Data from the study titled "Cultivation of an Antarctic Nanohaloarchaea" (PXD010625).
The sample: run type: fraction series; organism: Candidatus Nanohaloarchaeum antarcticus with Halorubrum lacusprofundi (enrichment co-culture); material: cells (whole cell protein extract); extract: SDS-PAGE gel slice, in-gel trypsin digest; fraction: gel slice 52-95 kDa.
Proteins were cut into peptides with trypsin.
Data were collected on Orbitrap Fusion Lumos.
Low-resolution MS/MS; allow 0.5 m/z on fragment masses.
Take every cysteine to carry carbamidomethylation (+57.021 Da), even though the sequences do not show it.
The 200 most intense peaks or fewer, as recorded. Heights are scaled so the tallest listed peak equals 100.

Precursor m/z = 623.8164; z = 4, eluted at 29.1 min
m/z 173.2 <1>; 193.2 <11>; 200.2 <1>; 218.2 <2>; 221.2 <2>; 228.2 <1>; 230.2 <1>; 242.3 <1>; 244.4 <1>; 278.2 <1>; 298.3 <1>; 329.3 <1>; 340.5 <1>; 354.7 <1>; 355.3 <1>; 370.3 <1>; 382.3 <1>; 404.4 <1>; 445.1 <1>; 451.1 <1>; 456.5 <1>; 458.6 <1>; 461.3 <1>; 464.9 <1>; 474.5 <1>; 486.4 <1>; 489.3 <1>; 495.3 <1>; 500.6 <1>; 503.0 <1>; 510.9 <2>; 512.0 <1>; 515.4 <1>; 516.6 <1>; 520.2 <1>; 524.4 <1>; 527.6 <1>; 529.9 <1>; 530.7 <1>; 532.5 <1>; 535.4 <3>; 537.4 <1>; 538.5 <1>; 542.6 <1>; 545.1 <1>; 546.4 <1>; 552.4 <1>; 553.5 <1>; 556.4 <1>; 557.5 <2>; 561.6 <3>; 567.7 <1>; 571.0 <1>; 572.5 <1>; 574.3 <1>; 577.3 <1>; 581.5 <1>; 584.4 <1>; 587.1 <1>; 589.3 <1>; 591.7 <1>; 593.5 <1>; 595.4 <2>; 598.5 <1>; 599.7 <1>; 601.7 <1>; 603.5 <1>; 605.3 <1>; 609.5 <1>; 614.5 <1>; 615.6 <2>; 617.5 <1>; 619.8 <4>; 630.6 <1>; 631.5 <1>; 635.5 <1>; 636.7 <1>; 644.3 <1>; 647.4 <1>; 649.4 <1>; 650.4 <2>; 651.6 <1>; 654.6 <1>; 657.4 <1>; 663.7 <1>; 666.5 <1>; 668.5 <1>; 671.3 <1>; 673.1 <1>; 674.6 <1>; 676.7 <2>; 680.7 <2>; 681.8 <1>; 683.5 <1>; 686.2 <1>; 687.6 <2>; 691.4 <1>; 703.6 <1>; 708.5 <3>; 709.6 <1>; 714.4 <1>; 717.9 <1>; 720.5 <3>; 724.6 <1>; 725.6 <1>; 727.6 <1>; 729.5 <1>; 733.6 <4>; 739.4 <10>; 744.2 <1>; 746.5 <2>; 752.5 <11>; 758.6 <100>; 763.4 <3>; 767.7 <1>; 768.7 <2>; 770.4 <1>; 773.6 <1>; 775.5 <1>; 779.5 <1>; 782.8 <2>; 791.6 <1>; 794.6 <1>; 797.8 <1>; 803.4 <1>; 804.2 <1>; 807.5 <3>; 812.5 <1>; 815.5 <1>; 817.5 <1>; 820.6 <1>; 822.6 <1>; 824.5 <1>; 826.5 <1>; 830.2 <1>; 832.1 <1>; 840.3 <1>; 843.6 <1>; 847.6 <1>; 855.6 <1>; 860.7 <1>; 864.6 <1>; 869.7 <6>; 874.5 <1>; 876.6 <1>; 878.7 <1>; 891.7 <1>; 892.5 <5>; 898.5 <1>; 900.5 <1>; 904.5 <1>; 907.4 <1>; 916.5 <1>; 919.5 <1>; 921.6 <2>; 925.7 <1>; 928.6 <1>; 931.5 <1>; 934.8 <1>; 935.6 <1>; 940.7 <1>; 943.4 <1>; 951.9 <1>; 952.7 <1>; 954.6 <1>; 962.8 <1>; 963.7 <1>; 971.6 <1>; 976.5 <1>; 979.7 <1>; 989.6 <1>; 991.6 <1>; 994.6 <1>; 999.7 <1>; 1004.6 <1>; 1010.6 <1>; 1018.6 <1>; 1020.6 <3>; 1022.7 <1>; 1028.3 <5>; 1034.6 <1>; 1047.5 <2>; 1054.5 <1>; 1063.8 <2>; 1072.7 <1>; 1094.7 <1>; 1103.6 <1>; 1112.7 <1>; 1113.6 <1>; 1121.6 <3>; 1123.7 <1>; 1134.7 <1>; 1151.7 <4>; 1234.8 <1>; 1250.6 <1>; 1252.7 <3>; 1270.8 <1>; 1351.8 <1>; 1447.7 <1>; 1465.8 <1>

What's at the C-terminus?
Lysine, K.

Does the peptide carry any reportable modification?
No.

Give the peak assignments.
193.2 a2, 221.2 b2, 535.4 y5, 561.6 y10²⁺, 720.5 y19³⁺, 733.6 y13²⁺, 739.4 y20³⁺, 746.5 y7-NH3, 752.5 y21-NH3³⁺ or y21-H2O³⁺, 763.4 y7, 892.5 y8, 1020.6 y9, 1121.6 y10

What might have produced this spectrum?
GYGGVRPQIVNTETKELDMGEAK (prob. 0.99)

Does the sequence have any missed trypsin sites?
1, after K15.

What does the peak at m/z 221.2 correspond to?
That's b2 at m/z 221.2, in other words the first 2 residues (GY), charge 1+.

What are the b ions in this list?
b2.

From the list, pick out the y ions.
y5, y7, y8, y9, y10, y13, y19 and y20.